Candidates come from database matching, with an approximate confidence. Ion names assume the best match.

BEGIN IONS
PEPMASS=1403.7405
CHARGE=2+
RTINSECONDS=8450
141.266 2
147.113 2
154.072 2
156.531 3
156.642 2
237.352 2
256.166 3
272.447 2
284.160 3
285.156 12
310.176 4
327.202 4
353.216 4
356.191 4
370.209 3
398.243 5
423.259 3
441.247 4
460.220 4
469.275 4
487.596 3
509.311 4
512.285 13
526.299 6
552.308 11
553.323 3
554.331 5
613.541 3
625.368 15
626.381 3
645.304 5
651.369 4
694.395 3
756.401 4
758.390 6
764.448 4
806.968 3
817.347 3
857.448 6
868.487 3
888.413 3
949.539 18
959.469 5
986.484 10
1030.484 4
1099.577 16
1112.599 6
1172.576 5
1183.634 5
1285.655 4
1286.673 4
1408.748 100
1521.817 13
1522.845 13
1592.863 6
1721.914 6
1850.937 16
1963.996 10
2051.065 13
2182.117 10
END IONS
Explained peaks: y1 +K = 147.113 | y2 +Y = 310.176 | y3 +I = 423.259 | y4 +E = 552.308 | y5 +V = 651.369 | y6 +L = 764.448 | y8 +GQ = 949.539 | y9 +Y = 1112.599 | y10 +A = 1183.634 | y12 +PQ = 1408.748 | y13 +L = 1521.817 | y14 +A = 1592.863 | y15 +E = 1721.914 | y16 +E = 1850.937 | y18 +SL = 2051.065 | y19 +M = 2182.117 | b3 +IAA = 256.166 | b4 +A = 327.202 | b5 +A = 398.243 | b6 +A = 469.275 | b7 +G = 526.299 | b8 +V = 625.368 | b9 +M = 756.401 | b14 = 1285.655 | int AAAA = 285.156 | int PQAY = 460.220 | int PQAYGQ = 645.304
Suggested sequence: IAAAAAGVMSLEEALPQAYGQLVEIYK
Confidence in the match: 0.99
Modified residues: none
Molecular formula: C127H204N30O39S
Monoisotopic mass: 2805.4623 Da
Matched intensity: 64%
Organism: Bdellovibrio bacteriovorus
Observed mass: 2805.466 Da

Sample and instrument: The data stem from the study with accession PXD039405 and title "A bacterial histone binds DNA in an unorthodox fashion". Digest: trypsin. Fragmented by HCD.